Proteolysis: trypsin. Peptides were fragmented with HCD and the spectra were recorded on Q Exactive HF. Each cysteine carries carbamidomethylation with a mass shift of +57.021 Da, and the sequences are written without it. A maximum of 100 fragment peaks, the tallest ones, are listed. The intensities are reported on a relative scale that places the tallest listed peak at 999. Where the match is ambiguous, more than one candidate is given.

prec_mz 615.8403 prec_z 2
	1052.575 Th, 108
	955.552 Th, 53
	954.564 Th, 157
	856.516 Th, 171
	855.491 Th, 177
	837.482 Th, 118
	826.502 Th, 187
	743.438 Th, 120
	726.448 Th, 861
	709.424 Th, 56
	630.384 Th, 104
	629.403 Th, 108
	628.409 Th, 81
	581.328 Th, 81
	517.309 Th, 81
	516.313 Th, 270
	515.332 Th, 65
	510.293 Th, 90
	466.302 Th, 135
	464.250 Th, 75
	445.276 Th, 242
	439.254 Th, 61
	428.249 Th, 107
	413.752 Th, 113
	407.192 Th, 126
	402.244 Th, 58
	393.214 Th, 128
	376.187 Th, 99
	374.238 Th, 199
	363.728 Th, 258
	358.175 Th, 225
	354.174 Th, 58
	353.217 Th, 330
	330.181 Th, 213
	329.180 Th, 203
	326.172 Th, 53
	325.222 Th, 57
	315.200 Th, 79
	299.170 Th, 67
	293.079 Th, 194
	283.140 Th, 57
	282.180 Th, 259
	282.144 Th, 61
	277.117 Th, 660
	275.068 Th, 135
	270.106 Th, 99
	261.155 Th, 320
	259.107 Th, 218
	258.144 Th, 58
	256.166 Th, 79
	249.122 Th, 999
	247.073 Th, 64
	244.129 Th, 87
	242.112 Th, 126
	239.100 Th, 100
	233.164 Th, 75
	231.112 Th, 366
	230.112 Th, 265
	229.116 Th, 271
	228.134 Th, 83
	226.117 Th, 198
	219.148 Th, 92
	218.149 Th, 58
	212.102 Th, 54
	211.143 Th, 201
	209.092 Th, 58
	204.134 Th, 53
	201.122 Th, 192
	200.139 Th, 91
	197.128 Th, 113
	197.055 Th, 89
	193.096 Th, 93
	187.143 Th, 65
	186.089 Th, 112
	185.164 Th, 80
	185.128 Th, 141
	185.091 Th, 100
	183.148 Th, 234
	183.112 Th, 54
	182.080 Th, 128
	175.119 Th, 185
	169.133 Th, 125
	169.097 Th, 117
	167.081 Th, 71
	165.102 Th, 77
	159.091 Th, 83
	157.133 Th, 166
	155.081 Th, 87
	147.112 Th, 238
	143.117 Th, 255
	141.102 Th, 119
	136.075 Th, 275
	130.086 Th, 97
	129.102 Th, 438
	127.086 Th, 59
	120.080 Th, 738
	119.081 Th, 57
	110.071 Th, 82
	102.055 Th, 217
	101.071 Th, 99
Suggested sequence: EFVEPLAAINK, 0.99
Modifications: none
Formula: C57H91N13O17
Theoretical neutral mass: 1229.6656 Da
Mass error: +0.4 ppm
Backbone bonds with an ion: 9 of 10
Precursor neutral mass: 1229.666 Da
Explained peaks: 147.11 y1 +K | 261.16 y2 +N | 374.24 y3 +I | 445.28 y4 +A | 516.31 y5 +A | 315.20 y6²⁺ +L | 726.45 y7 +P | 363.73 y7²⁺ | 855.49 y8 +E | 428.25 y8²⁺ | 954.56 y9 +V | 277.12 b2 +EF | 376.19 b3 +V | 129.10 y1-H2O | 130.09 y1-NH3 | 244.13 y2-NH3 | 709.42 y7-NH3 | 837.48 y8-H2O | 259.11 b2-H2O | 358.18 b3-H2O | 102.06 a1 | 249.12 a2 | 157.13 int LA-CO | 183.15 int PL-CO | 185.13 int LA | 200.14 int IN-CO | 201.12 int VE-CO | 211.14 int PL | 228.13 int IN | 229.12 int VE | 256.17 int LAA | 282.18 int PLA | 299.17 int AIN | 326.17 int VEP | 353.22 int PLAA | 439.25 int VEPL | 466.30 int PLAAI | 120.08 imm F